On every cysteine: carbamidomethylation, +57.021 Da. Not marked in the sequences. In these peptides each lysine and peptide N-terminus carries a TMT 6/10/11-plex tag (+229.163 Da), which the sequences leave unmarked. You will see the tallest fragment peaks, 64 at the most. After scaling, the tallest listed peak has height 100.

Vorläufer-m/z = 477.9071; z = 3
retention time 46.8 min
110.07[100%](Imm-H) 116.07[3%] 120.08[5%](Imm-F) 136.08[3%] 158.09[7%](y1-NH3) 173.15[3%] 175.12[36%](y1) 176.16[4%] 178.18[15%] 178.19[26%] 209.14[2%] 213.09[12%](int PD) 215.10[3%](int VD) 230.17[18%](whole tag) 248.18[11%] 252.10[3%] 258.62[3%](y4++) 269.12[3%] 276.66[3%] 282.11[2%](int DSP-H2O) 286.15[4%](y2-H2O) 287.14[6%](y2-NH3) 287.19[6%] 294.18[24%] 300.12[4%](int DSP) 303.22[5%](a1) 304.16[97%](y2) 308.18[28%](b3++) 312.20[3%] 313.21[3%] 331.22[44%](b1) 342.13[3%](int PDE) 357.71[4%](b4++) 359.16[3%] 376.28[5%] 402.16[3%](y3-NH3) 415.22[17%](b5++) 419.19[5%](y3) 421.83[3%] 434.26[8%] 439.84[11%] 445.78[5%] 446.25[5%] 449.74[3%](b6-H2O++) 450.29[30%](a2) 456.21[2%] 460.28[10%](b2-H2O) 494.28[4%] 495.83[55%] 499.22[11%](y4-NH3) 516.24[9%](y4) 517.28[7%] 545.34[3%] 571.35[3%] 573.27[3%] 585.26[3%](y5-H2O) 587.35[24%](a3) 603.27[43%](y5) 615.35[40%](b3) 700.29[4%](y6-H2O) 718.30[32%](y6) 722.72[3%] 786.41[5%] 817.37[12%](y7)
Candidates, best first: {"TFHVDSPDER": 0.99}
Modifications: only the fixed ones
Formula: C59[13C]4H95N16[15N]O21
Explained intensity: 73%
Cleavages seen: 8 of 9
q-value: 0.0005
Source protein: RAC-beta serine/threonine-protein kinase (AKT2, P31751)
Organism: Homo sapiens
Precursor neutral mass: 1430.699 Da
Order not fixed by the main ion series: F2-H3

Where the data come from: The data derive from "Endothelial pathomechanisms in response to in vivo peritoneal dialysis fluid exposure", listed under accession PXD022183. Organism(s): Homo sapiens. The sample was digested using trypsin. Recorded with HCD fragmentation (instrument: Q Exactive).